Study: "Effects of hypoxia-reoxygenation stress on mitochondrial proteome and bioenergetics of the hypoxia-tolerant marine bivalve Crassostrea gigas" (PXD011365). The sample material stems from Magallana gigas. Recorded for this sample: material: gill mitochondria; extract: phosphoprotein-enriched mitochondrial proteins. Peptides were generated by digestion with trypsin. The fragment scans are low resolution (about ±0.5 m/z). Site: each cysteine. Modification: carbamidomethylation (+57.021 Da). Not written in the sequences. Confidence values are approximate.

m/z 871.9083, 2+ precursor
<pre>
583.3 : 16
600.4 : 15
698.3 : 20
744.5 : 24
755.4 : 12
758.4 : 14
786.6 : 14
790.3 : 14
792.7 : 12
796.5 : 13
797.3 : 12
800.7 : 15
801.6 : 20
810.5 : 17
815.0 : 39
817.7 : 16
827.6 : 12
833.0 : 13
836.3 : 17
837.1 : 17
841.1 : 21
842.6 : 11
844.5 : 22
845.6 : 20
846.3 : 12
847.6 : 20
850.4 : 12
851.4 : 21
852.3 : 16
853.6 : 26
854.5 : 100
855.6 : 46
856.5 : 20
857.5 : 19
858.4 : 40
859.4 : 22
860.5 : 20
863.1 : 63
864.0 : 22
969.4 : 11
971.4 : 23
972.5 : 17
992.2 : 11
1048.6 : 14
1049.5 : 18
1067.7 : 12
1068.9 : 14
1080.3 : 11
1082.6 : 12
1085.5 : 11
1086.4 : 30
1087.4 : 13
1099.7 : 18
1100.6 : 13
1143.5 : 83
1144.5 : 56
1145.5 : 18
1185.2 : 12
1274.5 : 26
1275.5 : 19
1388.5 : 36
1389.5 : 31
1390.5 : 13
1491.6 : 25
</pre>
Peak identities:
- b6-NH3, 583.3
- b6, 600.4
- y6, 698.3
- y13++, 744.5
- b8-NH3, 755.4
- y7, 858.4
- y7 isotope, 859.4
- precursor-H2O++, 863.1
- y8, 971.4
- y8 isotope, 972.5
- y9, 1086.4
- y9 isotope, 1087.4
- y10, 1143.5
- y10 isotope, 1144.5
- y11, 1274.5
- y11 isotope, 1275.5
- y12, 1388.5
- y12 isotope, 1389.5
Call: AALVNMGDLCTYDTAK (prob. 0.99)
PTMs: only the fixed ones; Molecular formula: C73H119N19O26S2; Calculated monoisotopic mass: 1741.8015 Da; Error: +0.3 ppm; Explained intensity: 39%; Backbone bonds with an ion: 8 of 15; Order not fixed by the main ion series: A1-L3, T11-K16